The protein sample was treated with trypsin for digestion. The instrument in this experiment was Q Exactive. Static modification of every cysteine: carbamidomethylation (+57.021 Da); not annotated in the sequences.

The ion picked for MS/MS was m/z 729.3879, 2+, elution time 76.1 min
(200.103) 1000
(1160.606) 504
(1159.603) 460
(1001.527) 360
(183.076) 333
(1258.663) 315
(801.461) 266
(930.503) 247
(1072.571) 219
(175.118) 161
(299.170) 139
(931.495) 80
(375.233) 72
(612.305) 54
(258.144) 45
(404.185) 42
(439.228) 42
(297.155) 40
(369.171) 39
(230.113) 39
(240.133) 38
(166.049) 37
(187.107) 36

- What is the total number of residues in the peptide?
  14 residues in total.

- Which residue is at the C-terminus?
  Arginine, written R.

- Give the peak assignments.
  200.103: b2, 1160.606: y11 iso1, 1159.603: y11, 1001.527: y9, 183.076: b2-NH3, 1258.663: y12, 801.461: y7, 930.503: y8, 1072.571: y10, 175.118: y1, 299.170: b3, 375.233: y3, 258.144: internal-VSA, 439.228: b5-H2O, 369.171: b4-NH3, 230.113: internal-QT, 240.133: internal-VSA-H2O, 187.107: internal-VS

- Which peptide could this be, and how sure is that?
  AQVSAAEANLQTVR
Estimated probability: 99%
Next best: nothing close